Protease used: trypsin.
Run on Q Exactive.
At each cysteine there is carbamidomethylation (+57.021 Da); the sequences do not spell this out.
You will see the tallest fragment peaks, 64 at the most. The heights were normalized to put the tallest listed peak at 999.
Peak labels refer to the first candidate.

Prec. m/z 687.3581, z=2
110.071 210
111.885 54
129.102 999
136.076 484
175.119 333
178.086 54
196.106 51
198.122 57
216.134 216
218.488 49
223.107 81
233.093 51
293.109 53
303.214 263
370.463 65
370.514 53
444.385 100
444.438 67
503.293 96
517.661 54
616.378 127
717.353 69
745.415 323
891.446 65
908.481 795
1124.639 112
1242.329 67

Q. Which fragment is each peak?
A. immonium Y = 136.076, y1 = 175.119, SK-18 internal = 198.122, SK internal = 216.134, a2 = 223.107, b2-18 = 233.093, y2 = 303.214, y4 = 503.293, y5 = 616.378, y6 = 745.415, y7-17 = 891.446, y7 = 908.481

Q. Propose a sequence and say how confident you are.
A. YSSKYELAEKR - very high

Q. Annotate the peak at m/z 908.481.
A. The peak at m/z 908.481 comes from y7, that is, the last 7 residues (YELAEKR), charge 1+.

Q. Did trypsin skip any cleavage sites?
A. Missed cleavages: 2; C-terminal to K4 and K10.